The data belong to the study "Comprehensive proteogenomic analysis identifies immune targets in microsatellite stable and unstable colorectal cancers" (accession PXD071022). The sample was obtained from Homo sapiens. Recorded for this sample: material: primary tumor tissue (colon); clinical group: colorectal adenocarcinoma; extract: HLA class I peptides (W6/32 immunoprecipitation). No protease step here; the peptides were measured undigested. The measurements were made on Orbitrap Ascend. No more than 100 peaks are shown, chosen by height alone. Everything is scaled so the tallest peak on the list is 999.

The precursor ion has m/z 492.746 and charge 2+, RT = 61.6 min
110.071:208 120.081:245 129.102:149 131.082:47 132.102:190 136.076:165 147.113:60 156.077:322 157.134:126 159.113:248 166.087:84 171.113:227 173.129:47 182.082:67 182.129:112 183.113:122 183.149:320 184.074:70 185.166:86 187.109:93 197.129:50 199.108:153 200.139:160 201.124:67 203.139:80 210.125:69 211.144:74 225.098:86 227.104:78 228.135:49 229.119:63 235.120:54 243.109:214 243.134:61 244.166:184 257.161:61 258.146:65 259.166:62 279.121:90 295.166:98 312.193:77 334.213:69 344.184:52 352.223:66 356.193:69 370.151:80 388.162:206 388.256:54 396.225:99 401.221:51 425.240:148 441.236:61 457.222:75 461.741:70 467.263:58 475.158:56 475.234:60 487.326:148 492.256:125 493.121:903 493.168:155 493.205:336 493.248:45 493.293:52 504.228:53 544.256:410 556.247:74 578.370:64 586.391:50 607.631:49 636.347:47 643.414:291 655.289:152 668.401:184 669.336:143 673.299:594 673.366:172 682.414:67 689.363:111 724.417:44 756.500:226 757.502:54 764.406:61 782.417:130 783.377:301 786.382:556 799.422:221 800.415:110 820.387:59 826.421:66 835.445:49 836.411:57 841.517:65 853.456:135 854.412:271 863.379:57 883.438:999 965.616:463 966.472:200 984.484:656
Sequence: TPIEGMLSH, 99%
Chemical formula: C42H69N11O14S | Explained intensity: 32% | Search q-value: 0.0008 | Neutral mass: 983.477 Da | Stretches of unproven order: G5-M6
Labelled peaks: 883.438 [y8] | 984.484 [precursor] | 673.299 [y6] | 786.382 [y7] | 544.256 [y5] | 156.077 [y1] | 171.113 [a2] | 243.109 [y2] | 110.071 [imm. H] | 199.108 [b2] | 655.289 [y6-H2O] | 225.098 [y2-H2O] | 312.193 [b3] | 356.193 [y3] | 441.236 [b4]